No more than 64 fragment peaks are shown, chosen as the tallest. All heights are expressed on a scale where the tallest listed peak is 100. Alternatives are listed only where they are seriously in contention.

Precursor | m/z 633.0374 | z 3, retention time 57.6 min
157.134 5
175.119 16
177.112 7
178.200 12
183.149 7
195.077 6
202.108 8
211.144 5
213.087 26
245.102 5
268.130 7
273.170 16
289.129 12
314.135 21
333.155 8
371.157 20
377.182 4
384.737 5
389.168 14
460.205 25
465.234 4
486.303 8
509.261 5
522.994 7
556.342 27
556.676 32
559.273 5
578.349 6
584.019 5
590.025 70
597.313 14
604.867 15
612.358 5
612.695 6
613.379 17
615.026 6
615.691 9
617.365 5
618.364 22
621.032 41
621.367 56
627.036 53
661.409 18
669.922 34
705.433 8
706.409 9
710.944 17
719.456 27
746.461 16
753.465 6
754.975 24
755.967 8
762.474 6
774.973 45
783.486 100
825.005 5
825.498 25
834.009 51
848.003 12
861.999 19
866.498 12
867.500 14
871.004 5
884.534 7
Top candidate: (ac)-STTGAVLGVIRASRPTLR - 99%
Modified residues: acetylation on the N-terminus
Elemental formula: C81H145N27O25
Calculated monoisotopic mass: 1896.0905 Da
Mass error: -0.1 ppm
Share of listed intensity explained: 67%
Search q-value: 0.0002
Protein match: PI31 proteasome regulator N-terminal domain-containing protein (LOC112289503, A0A7I4AH06)
Position in protein: 2-19
Labelled peaks: y1 at 175.119, b2-H2O at 213.087, b3-H2O at 314.135, b4-H2O at 371.157, b4 at 389.168, b5 at 460.205, y4 at 486.303, y16^3 at 556.342, y16^3 13C at 556.676, b6 at 559.273, y17^3 at 590.025, y11-NH3^2 at 604.867, y11^2 at 613.379, precursor-H2O^3 at 627.036, y12-NH3^2 at 661.409, y12^2 at 669.922, b14^2 at 706.409, y13-NH3^2 at 710.944, y13^2 at 719.456, y14-NH3^2 at 746.461, y14^2 at 754.975, y15-NH3^2 at 774.973, y15^2 at 783.486, y16-H2O^2 at 825.005, y16-NH3^2 at 825.498, y16^2 at 834.009, b17^2 at 861.999, y17^2 at 884.534

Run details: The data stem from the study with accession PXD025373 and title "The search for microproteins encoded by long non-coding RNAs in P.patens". Species sampled: Physcomitrium patens. No protease was used to prepare these peptides. Fragmentation by HCD; spectra measured on Q Exactive HF.